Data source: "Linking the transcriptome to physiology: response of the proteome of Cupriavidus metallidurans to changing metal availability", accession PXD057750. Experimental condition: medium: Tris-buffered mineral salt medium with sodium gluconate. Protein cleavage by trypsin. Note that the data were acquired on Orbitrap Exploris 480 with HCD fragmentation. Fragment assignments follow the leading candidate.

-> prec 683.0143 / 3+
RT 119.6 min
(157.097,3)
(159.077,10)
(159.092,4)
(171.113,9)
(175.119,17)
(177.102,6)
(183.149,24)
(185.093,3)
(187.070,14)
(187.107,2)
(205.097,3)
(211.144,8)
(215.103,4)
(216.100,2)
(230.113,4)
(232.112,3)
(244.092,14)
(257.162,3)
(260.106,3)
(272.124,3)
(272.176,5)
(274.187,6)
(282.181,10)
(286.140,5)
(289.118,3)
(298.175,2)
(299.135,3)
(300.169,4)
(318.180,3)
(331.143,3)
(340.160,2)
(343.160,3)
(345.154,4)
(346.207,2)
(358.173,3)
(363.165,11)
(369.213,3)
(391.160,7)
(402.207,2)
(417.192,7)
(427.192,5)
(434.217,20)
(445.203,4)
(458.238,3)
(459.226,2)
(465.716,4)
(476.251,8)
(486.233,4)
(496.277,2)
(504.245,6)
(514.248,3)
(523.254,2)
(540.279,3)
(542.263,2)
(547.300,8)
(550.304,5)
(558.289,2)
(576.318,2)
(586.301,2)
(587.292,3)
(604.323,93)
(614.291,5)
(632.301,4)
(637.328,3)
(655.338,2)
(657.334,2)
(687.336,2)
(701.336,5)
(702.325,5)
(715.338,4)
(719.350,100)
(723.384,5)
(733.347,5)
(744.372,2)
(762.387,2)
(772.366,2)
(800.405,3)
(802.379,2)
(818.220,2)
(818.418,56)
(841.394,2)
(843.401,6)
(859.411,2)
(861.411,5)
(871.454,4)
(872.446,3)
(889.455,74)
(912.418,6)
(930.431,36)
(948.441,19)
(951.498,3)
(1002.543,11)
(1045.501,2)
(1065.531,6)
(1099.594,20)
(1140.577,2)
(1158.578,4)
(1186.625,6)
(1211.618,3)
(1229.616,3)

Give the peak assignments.
y1+ +R 175.119 | y2+ +V 274.187 | y3+ +C[+57.0215] 434.217 | y4+ +L 547.300 | y5+ +G 604.323 | y6+ +D 719.350 | y7+ +V 818.418 | y8+ +A 889.455 | y9+ +I 1002.543 | y10+ +P 1099.594 | y10++ 550.304 | y11+ +S 1186.625 | b2+ +GE 187.070 | b3+ +G 244.092 | b4+ +F 391.160 | b5+ +L 504.245 | b7+ +GA 632.301 | b8+ +T 733.347 | b10+ +GA 861.411 | b11+ +S 948.441 | b12+ +P 1045.501 | b13+ +I 1158.578 | b14+ +A 1229.616 | y2-NH3+ 257.162 | y3-NH3+ 417.192 | y5-NH3+ 587.292 | y6-H2O+ 701.336 | y6-NH3+ 702.325 | y7-H2O+ 800.405 | b5-H2O+ 486.233 | b7-H2O+ 614.291 | b8-H2O+ 715.338 | b9-H2O+ 772.366 | b10-H2O+ 843.401 | b11-H2O+ 930.431 | b13-H2O+ 1140.577 | a2+ 159.077 | a3+ 216.100 | a4+ 363.165 | a5+ 476.251 | internal-SP-CO 157.097 | internal-LG 171.113 | internal-GF-CO 177.102 | internal-PI-CO 183.149 | internal-SP 185.093 | internal-VD-CO 187.107 | internal-GF 205.097 | internal-PI 211.144 | internal-VD 215.103 | internal-GAT 230.113 | internal-C[+57.0215]V-CO 232.112 | internal-C[+57.0215]V 260.106 | internal-VDG 272.124 | internal-PIA 282.181 | internal-AVD 286.140 | internal-SPI 298.175 | internal-GFL 318.180 | internal-GLC[+57.0215] 331.143 | internal-AVDG 343.160 | internal-ASPI 369.213 | internal-PIAVD 496.277

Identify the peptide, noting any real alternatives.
{"GEGFLGATGASPIAVDGLC[+57.0215]VR": "secure, 99%"}